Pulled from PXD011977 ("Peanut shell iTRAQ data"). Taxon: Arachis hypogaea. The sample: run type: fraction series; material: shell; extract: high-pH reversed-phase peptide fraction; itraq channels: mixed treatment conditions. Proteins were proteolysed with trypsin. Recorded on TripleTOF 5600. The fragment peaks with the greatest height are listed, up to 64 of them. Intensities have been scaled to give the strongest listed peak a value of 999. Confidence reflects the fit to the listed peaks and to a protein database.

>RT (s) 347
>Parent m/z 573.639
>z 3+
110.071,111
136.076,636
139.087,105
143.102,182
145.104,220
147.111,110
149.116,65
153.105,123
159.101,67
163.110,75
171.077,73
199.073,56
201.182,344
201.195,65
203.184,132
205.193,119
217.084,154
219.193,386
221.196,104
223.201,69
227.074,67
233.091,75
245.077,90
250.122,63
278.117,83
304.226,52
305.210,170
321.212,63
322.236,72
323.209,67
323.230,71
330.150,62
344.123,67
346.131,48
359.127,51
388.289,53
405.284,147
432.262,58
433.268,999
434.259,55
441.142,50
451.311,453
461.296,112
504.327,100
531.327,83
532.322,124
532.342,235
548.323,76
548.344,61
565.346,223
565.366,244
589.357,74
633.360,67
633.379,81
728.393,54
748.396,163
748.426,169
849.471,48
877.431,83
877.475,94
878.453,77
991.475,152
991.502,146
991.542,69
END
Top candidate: [iTRAQ8plex]-QVTDENYNK[iTRAQ8plex]
Certainty: 0.99
Mods: an iTRAQ 8-plex tag on the N-terminus and an iTRAQ 8-plex tag on K9 | Molecular formula: C60[13C]14H119N19[15N]2O25 | Theoretical neutral mass: 1717.9096 Da | Intensity explained: 37% | Source protein: Malic enzyme (Ahy_A03g014492, A0A445DXU4) | Observed mass: 1717.895 Da | Stretches of unproven order: E5-N6
Annotated peaks: imm Y (136.076) | a1 (405.284) | b1 (433.268) | y1 (451.311) | b2 (532.342) | y2-NH3 (548.344) | y2 (565.366) | b3 (633.379) | b4 (748.426) | b6 (991.502)